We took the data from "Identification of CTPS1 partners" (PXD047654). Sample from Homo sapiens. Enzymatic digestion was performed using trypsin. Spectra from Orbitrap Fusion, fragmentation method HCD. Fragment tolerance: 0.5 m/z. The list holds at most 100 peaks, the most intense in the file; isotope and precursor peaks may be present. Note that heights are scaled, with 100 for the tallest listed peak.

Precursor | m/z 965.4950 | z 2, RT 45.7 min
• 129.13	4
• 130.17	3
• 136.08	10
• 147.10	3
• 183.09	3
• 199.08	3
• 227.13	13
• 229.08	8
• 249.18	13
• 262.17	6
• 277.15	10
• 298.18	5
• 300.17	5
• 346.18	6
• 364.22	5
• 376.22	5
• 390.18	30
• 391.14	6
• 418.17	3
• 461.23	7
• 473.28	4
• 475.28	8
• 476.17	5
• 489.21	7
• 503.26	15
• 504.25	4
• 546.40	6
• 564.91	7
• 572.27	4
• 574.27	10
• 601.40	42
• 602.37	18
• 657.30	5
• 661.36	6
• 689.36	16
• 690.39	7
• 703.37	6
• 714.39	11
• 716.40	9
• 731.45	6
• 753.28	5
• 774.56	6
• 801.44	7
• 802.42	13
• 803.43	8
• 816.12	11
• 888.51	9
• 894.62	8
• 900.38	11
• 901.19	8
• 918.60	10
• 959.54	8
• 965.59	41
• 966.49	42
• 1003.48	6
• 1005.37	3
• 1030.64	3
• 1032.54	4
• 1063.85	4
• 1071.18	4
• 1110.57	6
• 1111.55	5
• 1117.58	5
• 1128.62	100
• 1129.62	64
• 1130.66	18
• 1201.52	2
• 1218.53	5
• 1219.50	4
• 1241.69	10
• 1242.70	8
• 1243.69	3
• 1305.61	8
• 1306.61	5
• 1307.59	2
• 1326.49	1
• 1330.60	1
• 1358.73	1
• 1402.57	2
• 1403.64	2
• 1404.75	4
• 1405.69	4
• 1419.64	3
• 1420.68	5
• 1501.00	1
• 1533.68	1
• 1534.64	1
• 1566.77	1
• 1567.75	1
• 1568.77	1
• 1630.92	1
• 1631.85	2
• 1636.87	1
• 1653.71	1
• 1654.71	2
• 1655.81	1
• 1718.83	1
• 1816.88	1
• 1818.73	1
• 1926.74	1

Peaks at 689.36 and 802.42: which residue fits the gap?
The separation is 113.06, consistent with leucine or isoleucine (L/I) at residue mass 113.08.

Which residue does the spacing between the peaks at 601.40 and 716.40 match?
The interval measures 115.00 and matches aspartate (D), residue mass 115.03.

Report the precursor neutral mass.
1928.975 Da [(m/z − 1.00728) × 2].

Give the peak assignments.
129.13 = y1-H2O; 136.08 = immonium Y; 147.10 = y1; 229.08 = b2; 300.17 = b3; 376.22 = y4; 564.91 = y11++; 601.40 = y6; 602.37 = y6 isotope; 661.36 = a6; 689.36 = b6; 690.39 = b6 isotope; 716.40 = y7; 774.56 = a7; 802.42 = b7; 803.43 = b7 isotope; 816.12 = y15++; 900.38 = y9-H2O; 901.19 = y9-H2O isotope; 918.60 = y9; 1110.57 = y11-H2O; 1128.62 = y11; 1129.62 = y11 isotope; 1241.69 = y12; 1242.70 = y12 isotope; 1404.75 = y13; 1405.69 = y13 isotope

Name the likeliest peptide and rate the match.
1) VEAPEYIPISDDPKASAK 0.99

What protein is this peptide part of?
Lysine-rich nucleolar protein 1 (KNOP1, Q1ED39), residues 250 to 267.

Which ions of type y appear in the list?
y1, y4, y6, y7, y9, y11, y12, y13 and y15.

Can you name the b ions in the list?
b2, b3, b6 and b7.